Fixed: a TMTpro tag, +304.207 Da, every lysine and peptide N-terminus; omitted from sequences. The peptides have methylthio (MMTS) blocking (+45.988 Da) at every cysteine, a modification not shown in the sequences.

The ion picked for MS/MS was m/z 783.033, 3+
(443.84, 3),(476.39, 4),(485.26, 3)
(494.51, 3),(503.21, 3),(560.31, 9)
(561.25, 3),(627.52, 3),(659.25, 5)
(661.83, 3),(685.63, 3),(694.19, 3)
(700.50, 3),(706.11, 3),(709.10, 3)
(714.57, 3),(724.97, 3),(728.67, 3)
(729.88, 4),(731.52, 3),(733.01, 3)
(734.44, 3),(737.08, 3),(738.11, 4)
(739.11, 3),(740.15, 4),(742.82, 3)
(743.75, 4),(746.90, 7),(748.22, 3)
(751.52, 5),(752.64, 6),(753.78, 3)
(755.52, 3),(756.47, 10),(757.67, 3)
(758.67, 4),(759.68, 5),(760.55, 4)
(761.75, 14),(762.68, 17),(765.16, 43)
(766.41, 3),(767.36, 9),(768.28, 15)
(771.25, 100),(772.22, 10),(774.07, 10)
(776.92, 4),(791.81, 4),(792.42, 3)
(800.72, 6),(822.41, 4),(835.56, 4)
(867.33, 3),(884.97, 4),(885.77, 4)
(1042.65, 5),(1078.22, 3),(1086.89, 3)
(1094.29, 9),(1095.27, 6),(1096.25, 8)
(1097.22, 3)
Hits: unassigned

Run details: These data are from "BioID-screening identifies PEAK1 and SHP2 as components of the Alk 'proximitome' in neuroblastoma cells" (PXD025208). Taxonomy: Homo sapiens. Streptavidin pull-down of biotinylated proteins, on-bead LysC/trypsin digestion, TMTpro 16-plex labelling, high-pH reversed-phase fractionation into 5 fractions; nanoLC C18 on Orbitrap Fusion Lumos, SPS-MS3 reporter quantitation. Sample details: strain: neuroblastoma cell line expressing inducible ALK-BirA*; material: cells; extract: streptavidin pull-down of biotinylated proteins. The digesting enzyme was trypsin. Precursors were fragmented using CID; instrument: Orbitrap Fusion Lumos. Expect fragment mass errors of up to 0.5 m/z.